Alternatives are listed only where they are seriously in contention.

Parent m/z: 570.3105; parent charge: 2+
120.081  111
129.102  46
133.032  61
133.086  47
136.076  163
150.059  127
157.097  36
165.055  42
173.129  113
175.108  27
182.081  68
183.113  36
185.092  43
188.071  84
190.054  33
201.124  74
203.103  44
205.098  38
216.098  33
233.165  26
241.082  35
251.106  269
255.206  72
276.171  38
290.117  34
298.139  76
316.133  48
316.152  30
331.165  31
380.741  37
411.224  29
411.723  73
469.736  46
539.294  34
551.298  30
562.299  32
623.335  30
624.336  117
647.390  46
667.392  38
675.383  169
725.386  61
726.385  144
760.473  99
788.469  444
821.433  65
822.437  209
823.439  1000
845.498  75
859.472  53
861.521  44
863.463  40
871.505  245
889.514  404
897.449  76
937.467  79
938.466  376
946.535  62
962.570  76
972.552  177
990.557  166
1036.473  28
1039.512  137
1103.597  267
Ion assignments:
  150.06 y1
  251.11 y2
  863.46 y7
  562.30 b4
  675.38 b5
  788.47 b6
  889.51 b7
  990.56 b8
  871.51 b7-H2O
  972.55 b8-H2O
  647.39 a5
  760.47 a6
  861.52 a7
  962.57 a8
  136.08 Imm-Y
Best candidate: YLRELLTTM (prob. 0.99)
Modifications: none
Elemental formula: C51H86N12O15S
Monoisotopic mass: 1138.6056 Da
Precursor mass error: +0.7 ppm
Intensity explained: 36%

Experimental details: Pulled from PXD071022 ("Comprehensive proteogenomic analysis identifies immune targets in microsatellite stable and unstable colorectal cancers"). The sample material stems from Homo sapiens. Recorded for this sample: material: primary tumor tissue (colon); clinical group: colorectal signet ring cell carcinoma; extract: HLA class I peptides (W6/32 immunoprecipitation). Digestion protocol: none (no protease). Note that the instrument was Orbitrap Ascend.